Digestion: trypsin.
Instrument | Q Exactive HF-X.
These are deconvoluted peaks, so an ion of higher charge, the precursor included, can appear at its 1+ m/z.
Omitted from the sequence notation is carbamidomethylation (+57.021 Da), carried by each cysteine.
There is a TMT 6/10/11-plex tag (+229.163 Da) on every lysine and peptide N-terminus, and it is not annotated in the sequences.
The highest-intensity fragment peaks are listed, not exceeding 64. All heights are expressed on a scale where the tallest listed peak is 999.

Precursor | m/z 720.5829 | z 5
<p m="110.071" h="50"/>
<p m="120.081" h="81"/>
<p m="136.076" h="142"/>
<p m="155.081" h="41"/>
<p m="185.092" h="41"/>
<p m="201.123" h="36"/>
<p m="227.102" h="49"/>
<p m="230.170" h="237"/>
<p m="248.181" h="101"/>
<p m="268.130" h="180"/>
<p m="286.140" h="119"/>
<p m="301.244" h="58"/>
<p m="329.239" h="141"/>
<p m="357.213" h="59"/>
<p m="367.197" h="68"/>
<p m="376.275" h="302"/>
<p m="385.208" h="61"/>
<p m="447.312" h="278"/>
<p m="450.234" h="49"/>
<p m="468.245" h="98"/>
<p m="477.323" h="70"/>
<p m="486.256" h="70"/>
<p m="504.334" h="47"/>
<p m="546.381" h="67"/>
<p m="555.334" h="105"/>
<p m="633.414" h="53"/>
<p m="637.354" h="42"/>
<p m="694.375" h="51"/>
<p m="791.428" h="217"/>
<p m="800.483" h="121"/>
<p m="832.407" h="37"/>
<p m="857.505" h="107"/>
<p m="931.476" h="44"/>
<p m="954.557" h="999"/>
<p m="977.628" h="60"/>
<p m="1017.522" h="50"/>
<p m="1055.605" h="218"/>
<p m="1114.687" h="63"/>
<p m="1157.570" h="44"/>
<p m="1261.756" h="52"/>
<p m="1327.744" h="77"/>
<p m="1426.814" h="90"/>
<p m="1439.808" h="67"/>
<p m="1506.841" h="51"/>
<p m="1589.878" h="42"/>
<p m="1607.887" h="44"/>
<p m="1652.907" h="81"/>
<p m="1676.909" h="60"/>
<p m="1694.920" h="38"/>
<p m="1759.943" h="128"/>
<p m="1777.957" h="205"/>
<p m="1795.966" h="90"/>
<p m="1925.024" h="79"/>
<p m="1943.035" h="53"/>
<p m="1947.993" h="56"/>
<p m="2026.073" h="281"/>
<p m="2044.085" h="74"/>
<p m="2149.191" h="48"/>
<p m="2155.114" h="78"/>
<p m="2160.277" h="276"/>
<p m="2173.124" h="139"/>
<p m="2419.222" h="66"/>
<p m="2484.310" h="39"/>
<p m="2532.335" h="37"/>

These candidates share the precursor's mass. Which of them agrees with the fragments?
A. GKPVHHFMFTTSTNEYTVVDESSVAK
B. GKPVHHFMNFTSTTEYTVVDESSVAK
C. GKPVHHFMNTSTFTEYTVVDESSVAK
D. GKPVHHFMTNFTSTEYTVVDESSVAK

C

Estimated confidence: almost certain
Labelled peaks: {"imm(H)": 110.071, "imm(F)": 120.081, "imm(Y)": 136.076, "cleaved tag": 230.170, "y1": 376.275, "y2": 447.312, "y3": 546.381, "y4": 633.414, "b5": 977.628, "b6": 1114.687, "b7": 1261.756, "b9": 1506.841, "b10-H2O": 1589.878, "b10": 1607.887, "b11-H2O": 1676.909, "b11": 1694.920, "b12-H2O": 1777.957, "b12": 1795.966, "b13-H2O": 1925.024, "b13": 1943.035, "b14-H2O": 2026.073, "b14": 2044.085, "b15-H2O": 2155.114, "b15": 2173.124, "b17-H2O": 2419.222}